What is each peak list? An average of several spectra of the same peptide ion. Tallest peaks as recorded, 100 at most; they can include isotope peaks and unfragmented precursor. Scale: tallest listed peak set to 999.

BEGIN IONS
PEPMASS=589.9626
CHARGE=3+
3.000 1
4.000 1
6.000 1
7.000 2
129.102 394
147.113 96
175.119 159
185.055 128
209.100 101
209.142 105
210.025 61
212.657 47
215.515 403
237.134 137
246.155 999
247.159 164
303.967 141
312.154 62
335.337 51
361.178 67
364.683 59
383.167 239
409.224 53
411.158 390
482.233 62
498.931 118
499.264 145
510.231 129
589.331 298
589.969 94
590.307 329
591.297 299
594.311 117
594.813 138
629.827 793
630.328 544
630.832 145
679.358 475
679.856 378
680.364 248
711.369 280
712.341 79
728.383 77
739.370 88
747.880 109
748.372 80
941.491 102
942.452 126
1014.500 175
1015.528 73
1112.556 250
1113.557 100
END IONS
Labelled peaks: {"175.119": "y1 +R", "246.155": "y2 +A", "361.178": "y3 +D", "728.383": "y6 +PNR", "364.683": "y6++", "594.311": "y11++", "629.827": "y12++ +A", "679.358": "y13++ +V", "747.880": "y14++ +H", "498.931": "y14+++", "411.158": "b4", "510.231": "b5 +V", "499.264": "y4-H2O", "711.369": "y6-NH3", "739.370": "y14-NH3++", "185.055": "b2-H2O", "383.167": "a4", "482.233": "a5", "209.100": "internal AH", "209.142": "internal HV-CO", "237.134": "internal HV", "247.159": "y2 13C", "594.813": "y11++ 13C", "630.328": "y12++ 13C", "630.832": "y12++ 13C2", "679.856": "y13++ 13C", "680.364": "y13++ 13C2", "748.372": "y14++ 13C"}
Peptide call: DSAHVASASTIPNRDAR, probability 0.99
Modified residues: none
Matched intensity: 67%
Bonds covered: 8 of 16
Source protein: Uncharacterized lipoprotein YbjP (ybjP, P75818)
Position in protein: 101-117
Organism: Escherichia coli
Residues the ladder does not order: D1-A3, S7-I11, P12-R14

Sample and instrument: The sample was sourced from Escherichia coli. MS2 fragmentation method: HCD.